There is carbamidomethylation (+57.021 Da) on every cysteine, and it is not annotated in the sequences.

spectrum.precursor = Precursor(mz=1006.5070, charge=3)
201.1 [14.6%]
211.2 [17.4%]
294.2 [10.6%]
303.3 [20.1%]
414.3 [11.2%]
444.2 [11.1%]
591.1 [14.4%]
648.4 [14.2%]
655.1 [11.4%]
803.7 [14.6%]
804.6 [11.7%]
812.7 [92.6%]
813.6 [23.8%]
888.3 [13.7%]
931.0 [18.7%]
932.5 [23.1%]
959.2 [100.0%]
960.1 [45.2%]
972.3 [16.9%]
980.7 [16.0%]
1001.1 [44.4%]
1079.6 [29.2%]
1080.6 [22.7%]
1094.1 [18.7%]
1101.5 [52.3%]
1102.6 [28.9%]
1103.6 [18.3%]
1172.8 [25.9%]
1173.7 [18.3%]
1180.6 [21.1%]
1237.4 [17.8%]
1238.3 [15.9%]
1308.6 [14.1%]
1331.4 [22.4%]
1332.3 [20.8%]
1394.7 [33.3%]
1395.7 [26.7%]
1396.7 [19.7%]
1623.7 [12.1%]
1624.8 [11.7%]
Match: DLQGMEGEKLPPVPFAQTFGTNLEDRK, 90%
Modified residues: none | Precursor error: +0.9 ppm | Explained intensity: 65% | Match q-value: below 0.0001 | Precursor neutral mass: 3016.499 Da
Annotated peaks:
201.1  a2
211.2  b2-H2O
303.3  y2
414.3  b4
648.4  b12++
655.1  y11++
803.7  y14-H2O++
812.7  y14++
932.5  y8
959.2  y17++
1079.6  y9
1080.6  y9 13C
1101.5  b10
1102.6  b10 13C
1172.8  y21++
1180.6  y10
1237.4  y22++
1308.6  y11
1331.4  y24++
1394.7  b13
1395.7  b13 13C
1623.7  y14
1624.8  y14 13C

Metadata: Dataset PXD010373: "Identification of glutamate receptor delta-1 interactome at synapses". The biological source of the sample is Mus musculus. Sample conditions: strain: Swiss; material: brain synaptic membrane fraction; time: postnatal day 15; extract: immunoprecipitation, on-bead tryptic digest. Digestion of the proteins employed trypsin. Run on Orbitrap Fusion Lumos, fragmented with HCD. The fragment scans are low resolution (about ±0.5 m/z).